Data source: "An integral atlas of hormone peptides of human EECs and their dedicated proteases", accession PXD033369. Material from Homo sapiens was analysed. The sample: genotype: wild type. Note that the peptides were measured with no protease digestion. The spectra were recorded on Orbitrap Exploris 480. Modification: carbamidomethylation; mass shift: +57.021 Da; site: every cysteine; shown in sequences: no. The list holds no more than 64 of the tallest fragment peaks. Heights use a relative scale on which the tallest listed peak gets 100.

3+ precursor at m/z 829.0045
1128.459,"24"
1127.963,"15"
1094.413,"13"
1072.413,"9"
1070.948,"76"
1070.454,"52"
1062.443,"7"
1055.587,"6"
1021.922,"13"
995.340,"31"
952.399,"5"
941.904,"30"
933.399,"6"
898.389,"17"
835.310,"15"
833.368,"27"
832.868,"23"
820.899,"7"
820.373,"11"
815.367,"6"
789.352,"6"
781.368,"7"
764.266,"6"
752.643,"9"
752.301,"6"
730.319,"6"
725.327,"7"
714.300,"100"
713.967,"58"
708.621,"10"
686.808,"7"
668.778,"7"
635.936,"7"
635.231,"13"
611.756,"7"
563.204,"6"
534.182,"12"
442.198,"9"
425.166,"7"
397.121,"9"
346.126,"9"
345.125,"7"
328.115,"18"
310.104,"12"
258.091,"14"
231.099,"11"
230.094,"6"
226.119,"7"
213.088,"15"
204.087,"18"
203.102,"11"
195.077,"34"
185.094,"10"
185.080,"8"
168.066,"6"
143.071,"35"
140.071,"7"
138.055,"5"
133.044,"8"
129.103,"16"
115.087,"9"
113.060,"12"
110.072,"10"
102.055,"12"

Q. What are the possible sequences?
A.
* ETDPCSMSQLNKVCAETHCSM	confident, 99%

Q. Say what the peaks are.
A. a1 (102.055) | imm H (110.072) | imm C(cam) (133.044) | a2 (203.102) | b2-H2O (213.088) | b2 (231.099) | b3-H2O (328.115) | int(PCS) (345.125) | b3 (346.126) | y3 (397.121) | b4-H2O (425.166) | y4 (534.182) | y10++ (611.756) | y5 (635.231) | y11++ (668.778) | y18+++ (713.967) | y18+++ M+1 (714.300) | y12++ (725.327) | y6 (764.266) | y13++ (789.352) | y14++ (832.868) | y14++ M+1 (833.368) | y7 (835.310) | y15++ (898.389) | y16-NH3++ (933.399) | y16++ (941.904) | y8 (995.340) | y17++ (1021.922) | y18++ (1070.454) | y18++ M+1 (1070.948) | y9 (1094.413) | y19++ (1127.963) | y19++ M+1 (1128.459)